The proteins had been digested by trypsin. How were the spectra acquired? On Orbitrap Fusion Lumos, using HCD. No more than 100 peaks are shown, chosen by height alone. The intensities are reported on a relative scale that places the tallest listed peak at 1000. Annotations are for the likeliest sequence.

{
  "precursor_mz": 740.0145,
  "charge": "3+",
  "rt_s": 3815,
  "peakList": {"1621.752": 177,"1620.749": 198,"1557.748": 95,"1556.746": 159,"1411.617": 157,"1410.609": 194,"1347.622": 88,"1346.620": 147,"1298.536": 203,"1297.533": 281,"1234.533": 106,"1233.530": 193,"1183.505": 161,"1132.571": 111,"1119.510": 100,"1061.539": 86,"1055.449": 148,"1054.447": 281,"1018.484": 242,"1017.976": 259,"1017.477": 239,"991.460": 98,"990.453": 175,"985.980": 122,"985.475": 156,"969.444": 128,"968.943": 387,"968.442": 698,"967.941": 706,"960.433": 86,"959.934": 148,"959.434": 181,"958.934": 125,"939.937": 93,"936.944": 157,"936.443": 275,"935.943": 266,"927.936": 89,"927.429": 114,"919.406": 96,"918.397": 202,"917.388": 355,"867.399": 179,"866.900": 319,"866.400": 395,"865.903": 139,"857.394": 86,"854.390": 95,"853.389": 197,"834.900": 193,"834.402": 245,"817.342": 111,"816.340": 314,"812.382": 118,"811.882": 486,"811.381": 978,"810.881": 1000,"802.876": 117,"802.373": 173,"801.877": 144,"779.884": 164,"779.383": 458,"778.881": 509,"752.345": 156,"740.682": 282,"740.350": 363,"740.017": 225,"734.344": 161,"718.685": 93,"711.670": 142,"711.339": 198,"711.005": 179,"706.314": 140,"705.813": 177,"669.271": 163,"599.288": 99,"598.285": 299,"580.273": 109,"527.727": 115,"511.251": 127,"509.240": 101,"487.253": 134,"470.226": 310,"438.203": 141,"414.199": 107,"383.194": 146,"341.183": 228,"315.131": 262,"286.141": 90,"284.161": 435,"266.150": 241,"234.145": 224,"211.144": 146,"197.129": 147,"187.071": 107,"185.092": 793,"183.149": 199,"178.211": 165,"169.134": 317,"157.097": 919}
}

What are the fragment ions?
y2 at 234.15, y4 at 438.20, y5 at 509.24, y6 at 669.27, y7 at 816.34, y8 at 917.39, y9 at 1054.45, y9++ at 527.73, y11 at 1297.53, y12 at 1410.61, y12++ at 705.81, y14 at 1620.75, y14++ at 810.88, y17++ at 967.94, y18++ at 1017.48, y19+++ at 711.01, b2 at 185.09, b3 at 284.16, b4 at 341.18, b5 at 470.23, b6 at 598.29, y7-CH4SO at 752.35, y8-CH4SO at 853.39, y9-CH4SO at 990.45, y11-CH4SO at 1233.53, y12-CH4SO at 1346.62, y14-CH4SO at 1556.75, y14-CH4SO++ at 778.88, y14-H2O++ at 801.88, y14-NH3++ at 802.37, y15-H2O++ at 865.90, y15-NH3++ at 866.40, y17-CH4SO++ at 935.94, y17-H2O++ at 958.93, y17-NH3++ at 959.43, y18-CH4SO++ at 985.48, b3-H2O at 266.15, b6-H2O at 580.27, a2 at 157.10, p-CH4SO+++ at 718.69, p-NH3+++ at 734.34, p+++ at 740.02, internal PV-CO at 169.13, internal PI-CO at 183.15, internal GE at 187.07, internal PV at 197.13, internal PI at 211.14, internal VGE at 286.14, internal GEQ at 315.13, internal PVGE at 383.19, internal VGEQ at 414.20, internal PVGEQ at 511.25, b6 isotope at 599.29, y12++ isotope at 706.31, y19+++ isotope at 711.34, y19+++ 2nd isotope at 711.67, p+++ isotope at 740.35, p+++ 2nd isotope at 740.68, y14-CH4SO++ isotope at 779.38, y14-CH4SO++ 2nd isotope at 779.88, y14-NH3++ isotope at 802.88, y14++ isotope at 811.38, y14++ 2nd isotope at 811.88, y14++ 3rd isotope at 812.38, y7 isotope at 817.34, y8-CH4SO isotope at 854.39, y15-NH3++ isotope at 866.90, y15-NH3++ 2nd isotope at 867.40, y8 isotope at 918.40, y8 2nd isotope at 919.41, y17-CH4SO++ isotope at 936.44, y17-CH4SO++ 2nd isotope at 936.94, y17-NH3++ isotope at 959.93, y17-NH3++ 2nd isotope at 960.43, y17++ isotope at 968.44, y17++ 2nd isotope at 968.94, y17++ 3rd isotope at 969.44, y18-CH4SO++ isotope at 985.98, y9-CH4SO isotope at 991.46, y18++ isotope at 1017.98, y18++ 2nd isotope at 1018.48, y9 isotope at 1055.45, y11-CH4SO isotope at 1234.53, y11 isotope at 1298.54, y12-CH4SO isotope at 1347.62, y12 isotope at 1411.62, y14-CH4SO isotope at 1557.75, y14 isotope at 1621.75

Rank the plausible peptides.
{"SPVGEQPILNEHTFC(cam)AGM(ox)SK": 0.99}